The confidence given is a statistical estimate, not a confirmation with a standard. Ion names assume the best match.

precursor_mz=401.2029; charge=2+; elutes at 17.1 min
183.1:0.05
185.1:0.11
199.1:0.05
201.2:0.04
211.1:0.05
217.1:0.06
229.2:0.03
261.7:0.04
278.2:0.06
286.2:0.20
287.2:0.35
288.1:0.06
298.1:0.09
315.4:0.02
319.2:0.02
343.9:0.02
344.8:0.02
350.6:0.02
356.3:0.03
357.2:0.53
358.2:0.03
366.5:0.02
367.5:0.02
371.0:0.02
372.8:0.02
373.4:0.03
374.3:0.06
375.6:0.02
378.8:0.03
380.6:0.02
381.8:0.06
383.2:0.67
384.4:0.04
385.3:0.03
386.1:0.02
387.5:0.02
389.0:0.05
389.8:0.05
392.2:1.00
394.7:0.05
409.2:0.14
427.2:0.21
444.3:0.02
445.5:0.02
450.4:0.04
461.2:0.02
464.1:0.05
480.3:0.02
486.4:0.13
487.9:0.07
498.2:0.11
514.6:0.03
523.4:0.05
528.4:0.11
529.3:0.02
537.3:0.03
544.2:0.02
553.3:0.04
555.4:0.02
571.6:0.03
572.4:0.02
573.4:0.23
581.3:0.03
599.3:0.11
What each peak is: 185.1 (y1); 201.2 (a2); 211.1 (b2-H2O); 229.2 (b2); 286.2 (y2); 287.2 (y5++); 298.1 (b3-H2O); 357.2 (y3); 358.2 (y3 13C); 392.2 (precursor-H2O++); 427.2 (b4-H2O); 486.4 (y4); 498.2 (b5-H2O); 573.4 (y5); 599.3 (b6-H2O)
Best hit: EVSEATR[+10.0083]
Confidence: very strong, 99%
Modified residues: a heavy SILAC label on R7; Formula: C25[13C]6H54N6[15N]4O14; Mass error: +1.1 ppm; Backbone bonds with an ion: 5 of 6; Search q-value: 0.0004; From protein: Triosephosphate isomerase (tpiA, A6QF83); Residues: 203-209; Protein's organism: Staphylococcus aureus; Observed mass: 800.391 Da

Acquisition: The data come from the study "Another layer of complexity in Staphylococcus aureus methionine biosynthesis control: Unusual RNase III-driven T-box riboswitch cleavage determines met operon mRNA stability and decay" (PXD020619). Sample origin: Staphylococcus aureus subsp. aureus str. Newman. The study examines how a T-box riboswitch and RNase III/RNase J-mediated RNA decay control the methionine biosynthesis operon metICFE-mdh in Staphylococcus aureus. For proteomics, bacteria grown in chemically defined medium without methionine were given methionine and sampled over time, both for label-free protein quantification and for protein half-life determination by a SILAC-style heavy/light arginine and lysine medium switch. Digestion was done with trypsin. Ion dissociation was performed by CID. Fragment m/z values are accurate only to about 0.5.